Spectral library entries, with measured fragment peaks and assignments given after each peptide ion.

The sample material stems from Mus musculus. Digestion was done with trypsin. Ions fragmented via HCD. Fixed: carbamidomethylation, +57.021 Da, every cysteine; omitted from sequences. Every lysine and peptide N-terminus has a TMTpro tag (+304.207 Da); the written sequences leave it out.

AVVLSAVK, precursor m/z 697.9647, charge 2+
137.088, 23
137.200, 41
137.311, 11
137.534, 13
176.160, 10
179.170, 20
230.170, 114
232.177, 78
233.180, 99
305.214, 102 = intact tag
348.256, 89 = a1
375.248, 12
376.251, 413 = b1
388.287, 29
447.325, 47 = a2
450.317, 11
451.320, 469 = y1
475.320, 458 = b2
546.394, 32 = a3
548.320, 12
550.388, 220 = y2
574.348, 10
574.388, 462 = b3
621.425, 196 = y3
659.475, 23 = a4
661.407, 15
687.472, 403 = b4
688.960, 80 = p-18(2+)
690.450, 20 = y4-18
708.457, 443 = y4
746.508, 12 = a5
756.495, 57 = b5-18
760.476, 17
774.504, 225 = b5
784.474, 15
803.529, 17 = y5-18
817.545, 16 = a6
821.541, 421 = y5
827.531, 157 = b6-18
845.542, 204 = b6
859.542, 10
916.614, 31 = a7
920.609, 329 = y6
930.583, 12
944.610, 320 = b7
962.620, 16
1019.678, 220 = y7
1074.647, 14
1090.716, 87
1162.750, 76
1165.759, 69
1215.776, 20
1216.773, 38
1219.783, 15
1221.791, 10
1222.790, 11
1232.798, 32
1233.788, 513
1234.788, 999
1237.797, 336
1239.805, 211
1263.784, 26
Reliability: secure, 99%

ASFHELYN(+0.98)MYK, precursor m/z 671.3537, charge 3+
110.071, 999 = imm. H
120.081, 638 = imm. F
136.076, 215 = imm. Y
159.092, 48
172.087, 38
175.119, 37
199.050, 50
215.139, 44
230.170, 91
233.179, 58
244.145, 77
305.214, 103 = intact tag
323.225, 128
360.212, 81
374.210, 460 = b4(2+)
388.288, 76
404.283, 34
418.298, 112
424.734, 122
425.302, 40
425.804, 232
438.731, 768 = b5(2+)
451.321, 407 = y1
458.945, 31
463.286, 105 = b2
481.275, 38
489.337, 36
495.274, 127 = b6(2+)
531.342, 100
531.844, 523
532.770, 33
546.967, 31
548.373, 39
552.367, 31
565.364, 43
582.361, 73 = a3
592.344, 58 = b3-18
593.347, 61
593.847, 81
603.380, 39
610.354, 552 = b3
614.386, 234 = y2
634.319, 173 = b8(2+)
637.391, 122
640.432, 74
665.905, 43
673.918, 39
678.910, 85
687.915, 114
690.461, 31
735.453, 38
745.426, 139 = y3
747.414, 72 = b4
850.602, 32
860.454, 155 = y4
876.457, 47 = b5
902.542, 47
908.563, 46
926.458, 32
1023.518, 104 = y5
1062.681, 36
1092.527, 35
1136.602, 53 = y6
1181.615, 53
Reliability: secure, 99%

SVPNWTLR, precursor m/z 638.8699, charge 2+
123.956, 27
124.067, 40
124.402, 14
124.625, 23
156.113, 16
158.092, 28 = y1-17
159.092, 109 = imm. W
175.119, 227 = y1
187.144, 20
212.103, 51
230.170, 46
232.177, 19
233.179, 25
271.176, 38 = y2-17
288.203, 23 = y2
305.214, 33 = intact tag
372.224, 20 = y3-17
389.250, 17 = y3
392.246, 93 = b1
398.182, 38 = int PNW
444.749, 15
451.320, 15
463.320, 30 = a2
473.305, 29 = b2-18
481.218, 20
489.336, 14
491.315, 170 = b2
499.229, 21 = int PNWT
558.303, 17 = y4-17
575.329, 21 = y4
616.857, 55
629.865, 89 = p-18(2+)
630.357, 19 = p-17(2+)
672.346, 30 = y5-17
702.410, 140 = b4
726.392, 17
769.398, 60 = y6-17
786.426, 194 = y6
842.470, 34
860.491, 46 = a5
885.494, 67 = y7
888.489, 53 = b5
971.526, 28 = b6-18
972.525, 49
989.538, 69 = b6
1044.560, 57
1047.569, 79
1071.568, 16
1072.568, 18
1097.575, 22
1098.572, 66
1101.576, 26
1102.618, 55 = b7
1103.589, 32
1104.588, 38
1114.598, 172
1115.596, 672
1116.596, 999
1119.606, 373
1121.614, 571
1143.593, 24
1144.593, 39
1145.594, 67
1149.610, 32
Reliability: secure, 99%

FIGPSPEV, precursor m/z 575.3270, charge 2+
110.071, 39
118.086, 42 = y1
120.081, 51 = imm. F
136.076, 61
139.087, 38
155.081, 31 = int GP
157.097, 56 = int PS-28
159.092, 31
167.082, 106 = int PS-18
169.134, 18
175.119, 21
183.113, 36
183.149, 26
185.092, 49 = int PS
195.077, 36
199.108, 515 = int PE-28
224.103, 121 = int GPS-18
227.103, 878 = int PE
229.118, 252 = y2-18
230.170, 43
232.177, 18
233.180, 25
236.139, 33
242.114, 33 = int GPS
245.113, 52
247.129, 84 = y2
293.161, 18
296.124, 36 = int SPE-18
305.214, 114 = intact tag
311.698, 39
314.135, 24 = int SPE
326.171, 127 = y3-18
344.182, 681 = y3
359.745, 26
389.743, 19
394.736, 27
413.203, 21 = y4-18
420.788, 18
422.792, 17
424.288, 223 = a1
429.264, 66
431.214, 23 = y4
451.321, 71
452.283, 811 = b1
476.251, 19
476.838, 24
478.841, 44
522.358, 22
537.373, 107 = a2
560.279, 51
564.365, 20
564.405, 24
565.368, 685 = b2
621.387, 20
622.389, 999 = b3
636.354, 54
659.342, 17
677.341, 41
719.441, 41 = b4
776.465, 21
778.479, 388 = a5
788.463, 323 = b5-18
806.474, 617 = b5
1032.568, 36 = b7
Reliability: secure, 99%